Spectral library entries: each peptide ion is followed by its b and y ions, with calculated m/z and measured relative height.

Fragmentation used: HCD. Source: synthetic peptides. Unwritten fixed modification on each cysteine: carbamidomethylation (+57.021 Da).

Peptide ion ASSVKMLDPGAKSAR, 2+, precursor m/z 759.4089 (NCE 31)
175.119	29	y1
246.108	29	b3
345.177	57	b4
473.272	29	b5
587.324	171	y11^2
604.312	143	b6
636.858	29	y12^2
680.374	57	y13^2
686.394	999	y7
717.396	86	b7
801.421	171	y8
832.423	314	b8
914.505	228	y9
1045.546	285	y10
1173.641	114	y11

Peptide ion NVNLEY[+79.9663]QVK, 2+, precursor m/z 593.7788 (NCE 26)
147.113	60	y1
214.119	390	b2
246.181	20	y2
328.162	120	b3
374.240	20	y3
430.202	30	y6^2
441.246	40	b4
487.223	70	y7^2
536.757	50	y8^2
570.288	10	b5
617.269	140	y4
746.312	280	y5
859.396	270	y6
973.439	999	y7

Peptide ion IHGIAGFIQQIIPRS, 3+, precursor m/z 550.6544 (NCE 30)
236.648	80	y4^2
251.150	60	b2
293.190	20	y5^2
308.172	70	b3
348.695	50	b7^2
359.204	30	y3
405.237	40	b8^2
421.256	80	b4
469.266	40	b9^2
472.288	999	y4
477.790	20	y8^2
492.293	40	b5
533.296	50	b10^2
549.314	130	b6
551.324	140	y9^2
585.372	300	y5
696.383	829	b7
713.430	509	y6
809.467	240	b8
841.489	260	y7
937.525	70	b9
1065.584	70	b10

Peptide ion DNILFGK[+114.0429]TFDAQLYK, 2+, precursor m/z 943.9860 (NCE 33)
147.113	70	y1
230.077	999	b2
310.176	150	y2
343.161	789	b3
423.260	80	y3
456.245	150	b4
551.319	60	y4
603.314	30	b5
614.322	20	y9^2
622.356	170	y5
642.833	20	y10^2
660.335	20	b6
716.367	50	y11^2
737.383	80	y6
772.909	20	y12^2
884.451	100	y7
902.473	10	b7
985.499	190	y8
1227.637	40	y9
1284.658	240	y10
1431.727	180	y11
1544.811	60	y12